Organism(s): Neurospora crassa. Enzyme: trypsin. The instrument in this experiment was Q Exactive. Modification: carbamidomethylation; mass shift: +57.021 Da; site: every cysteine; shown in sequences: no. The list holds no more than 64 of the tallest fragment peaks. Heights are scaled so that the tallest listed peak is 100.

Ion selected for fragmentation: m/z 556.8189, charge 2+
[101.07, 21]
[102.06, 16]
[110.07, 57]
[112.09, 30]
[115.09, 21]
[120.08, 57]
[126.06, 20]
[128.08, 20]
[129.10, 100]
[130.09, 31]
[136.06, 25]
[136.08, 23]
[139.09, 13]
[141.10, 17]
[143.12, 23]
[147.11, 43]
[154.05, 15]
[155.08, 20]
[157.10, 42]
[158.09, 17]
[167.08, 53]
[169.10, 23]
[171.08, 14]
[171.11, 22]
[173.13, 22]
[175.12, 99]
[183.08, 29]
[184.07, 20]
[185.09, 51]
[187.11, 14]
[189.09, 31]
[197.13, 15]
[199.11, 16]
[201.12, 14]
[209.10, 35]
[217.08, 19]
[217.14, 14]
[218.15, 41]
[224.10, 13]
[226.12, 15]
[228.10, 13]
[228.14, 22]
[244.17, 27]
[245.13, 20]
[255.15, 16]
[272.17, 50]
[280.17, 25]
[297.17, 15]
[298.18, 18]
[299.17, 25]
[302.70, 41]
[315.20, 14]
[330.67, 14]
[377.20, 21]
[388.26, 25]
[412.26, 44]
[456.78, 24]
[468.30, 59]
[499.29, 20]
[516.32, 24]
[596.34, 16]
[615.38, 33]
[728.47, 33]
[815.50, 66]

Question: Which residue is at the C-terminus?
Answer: The residue is lysine (K).

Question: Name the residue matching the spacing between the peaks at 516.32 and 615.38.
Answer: Subtraction gives 99.06, which matches the residue mass of valine (V) (99.07).

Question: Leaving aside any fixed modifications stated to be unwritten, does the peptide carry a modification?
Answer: Yes, list acetylation on the N-terminus.

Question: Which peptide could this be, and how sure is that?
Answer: [Acetyl]-SAPSLVQAVAK, 0.99

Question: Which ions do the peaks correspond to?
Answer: 129.10 is y1-H2O | 815.50 is y8 | 412.26 is int(LVQA) | 147.11 is y1 | 218.15 is y2 | 615.38 is y6 | 728.47 is y7 | 130.09 is y1-NH3 | 183.08 is b2-H2O | 299.17 is int(VQA) | 280.17 is int(PSL-H2O) | 388.26 is y4 | 516.32 is y5 | 456.78 is y9(2+) | 101.07 is Imm-Q | 499.29 is y5-NH3 | 298.18 is int(PSL) | 596.34 is int(PSLVQA) | 102.06 is a1 | 201.12 is y2-NH3

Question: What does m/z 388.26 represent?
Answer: That peak, m/z 388.26, is y4: the last 4 residues (AVAK), charge 1+.